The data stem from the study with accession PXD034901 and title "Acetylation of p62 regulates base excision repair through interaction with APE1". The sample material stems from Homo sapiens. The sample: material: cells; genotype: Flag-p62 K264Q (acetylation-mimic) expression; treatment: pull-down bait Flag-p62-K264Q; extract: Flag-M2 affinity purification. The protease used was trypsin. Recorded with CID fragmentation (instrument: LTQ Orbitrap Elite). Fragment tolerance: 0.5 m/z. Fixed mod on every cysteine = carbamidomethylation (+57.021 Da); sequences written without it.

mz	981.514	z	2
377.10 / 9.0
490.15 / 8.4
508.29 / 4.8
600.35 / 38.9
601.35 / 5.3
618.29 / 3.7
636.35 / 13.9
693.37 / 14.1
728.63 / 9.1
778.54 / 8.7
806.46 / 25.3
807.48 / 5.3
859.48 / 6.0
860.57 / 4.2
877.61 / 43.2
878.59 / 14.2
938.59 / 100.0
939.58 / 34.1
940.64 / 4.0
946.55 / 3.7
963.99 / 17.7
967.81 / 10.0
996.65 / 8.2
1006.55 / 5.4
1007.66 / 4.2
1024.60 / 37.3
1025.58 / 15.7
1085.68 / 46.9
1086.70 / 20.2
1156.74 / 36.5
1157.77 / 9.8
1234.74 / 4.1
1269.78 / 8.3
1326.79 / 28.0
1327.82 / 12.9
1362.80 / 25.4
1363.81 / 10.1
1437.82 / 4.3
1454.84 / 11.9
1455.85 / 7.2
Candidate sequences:
1. (+27.99)-HQTLQGLAFPLQPEAQR - likely
2. HQT(+27.99)LQGLAFPLQPEAQR - long shot
The fragments leave the site open.
Protein's organism: Homo sapiens
Precursor neutral mass: 1961.013 Da
Interpreted peaks, assuming the first:
mz,ion
377.10,b3-H2O+
508.29,b4+
600.35,y5+
601.35,y5+ isotope
618.29,b5-H2O+
636.35,b5+
693.37,b6+
778.54,a7+
806.46,b7+
807.48,b7+ isotope
859.48,b8-H2O+
877.61,b8+
878.59,b8+ isotope
938.59,y8+
939.58,y8+ isotope
1006.55,b9-H2O+
1024.60,b9+
1025.58,b9+ isotope
1085.68,y9+
1086.70,y9+ isotope
1156.74,y10+
1157.77,y10+ isotope
1234.74,b11+
1269.78,y11+
1326.79,y12+
1327.82,y12+ isotope
1362.80,b12+
1363.81,b12+ isotope
1437.82,y13-NH3+
1454.84,y13+
1455.85,y13+ isotope